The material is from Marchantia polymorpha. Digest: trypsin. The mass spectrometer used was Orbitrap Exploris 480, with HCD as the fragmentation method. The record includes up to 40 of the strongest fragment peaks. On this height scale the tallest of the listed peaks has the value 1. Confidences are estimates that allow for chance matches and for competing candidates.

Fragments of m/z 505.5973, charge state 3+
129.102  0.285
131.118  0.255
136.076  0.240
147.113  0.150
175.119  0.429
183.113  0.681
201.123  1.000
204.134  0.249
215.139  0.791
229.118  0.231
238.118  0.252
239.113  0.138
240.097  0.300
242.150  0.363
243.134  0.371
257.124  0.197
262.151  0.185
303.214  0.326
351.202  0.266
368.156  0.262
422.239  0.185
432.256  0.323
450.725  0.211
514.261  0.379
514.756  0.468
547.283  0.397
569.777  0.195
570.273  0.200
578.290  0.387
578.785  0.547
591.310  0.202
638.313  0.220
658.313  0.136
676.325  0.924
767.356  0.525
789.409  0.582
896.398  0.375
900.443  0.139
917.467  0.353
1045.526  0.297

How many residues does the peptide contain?
12 residues in total.

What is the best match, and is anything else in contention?
EVLQQQIEDEKR
Certainty: firm
Next best: none

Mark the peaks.
201.123 a(2)+, 676.325 y(5)+, 789.409 y(6)+, 578.785 y(9)-NH3++, 514.756 y(8)-NH3++, 175.119 y(1)+, 547.283 y(4)+, 578.290 y(9)-H2O++, 514.261 y(8)-H2O++, 242.150 internal LQ, 917.467 y(7)+, 303.214 y(2)+, 432.256 y(3)+, 1045.526 y(8)+, 229.118 b(2)+, 450.725 y(7)-NH3++, 257.124 internal QQ, 900.443 y(7)-NH3+, 658.313 y(5)-H2O+
Probable co-eluting peptide: LEESEAFGK (2+, m/z 505.24): 147.113 y(1)+, 204.134 y(2)+, 243.134 b(2)+, 351.202 y(3)+, 422.239 y(4)+, 638.313 y(6)+, 767.356 y(7)+, 896.398 y(8)+